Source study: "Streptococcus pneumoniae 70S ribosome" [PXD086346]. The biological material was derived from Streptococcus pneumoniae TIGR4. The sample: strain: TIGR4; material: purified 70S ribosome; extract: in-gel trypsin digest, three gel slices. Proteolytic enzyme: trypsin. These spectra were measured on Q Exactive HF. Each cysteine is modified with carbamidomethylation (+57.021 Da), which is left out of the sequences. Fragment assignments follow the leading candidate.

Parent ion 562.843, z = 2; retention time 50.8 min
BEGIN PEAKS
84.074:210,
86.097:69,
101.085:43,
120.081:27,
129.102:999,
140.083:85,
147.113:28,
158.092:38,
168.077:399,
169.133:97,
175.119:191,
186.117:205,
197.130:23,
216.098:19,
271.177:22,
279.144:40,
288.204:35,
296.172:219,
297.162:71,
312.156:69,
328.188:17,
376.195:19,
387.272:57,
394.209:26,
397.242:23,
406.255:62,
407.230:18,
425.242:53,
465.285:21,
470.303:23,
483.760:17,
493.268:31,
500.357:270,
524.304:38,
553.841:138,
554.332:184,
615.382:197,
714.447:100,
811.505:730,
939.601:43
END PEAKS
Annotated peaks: 86.097 L/I immonium; 158.092 a(2)+; 168.077 b(2)-H2O+; 169.133 int(PV-CO); 175.119 y(1)+; 197.130 int(PV); 271.177 y(2)-NH3+; 288.204 y(2)+; 296.172 b(3)-H2O+; 312.156 int(PVD); 328.188 int(VDI); 387.272 y(3)+; 394.209 b(4)-NH3+; 406.255 y(7)++; 425.242 int(PVDI); 470.303 y(8)++; 500.357 y(4)+; 553.841 p-H2O++; 554.332 p-NH3++; 615.382 y(5)+; 714.447 y(6)+; 811.505 y(7)+; 939.601 y(8)+
Ranked matches:
1. QGKPVDIVLR	99%
Formula: C50H89N15O14
Theoretical neutral mass: 1123.6713 Da
Protein: Ribonuclease R (rnr, A0A0H2UPW1)
Protein positions: 431-440
Organism: Streptococcus pneumoniae
Measured neutral mass: 1123.671 Da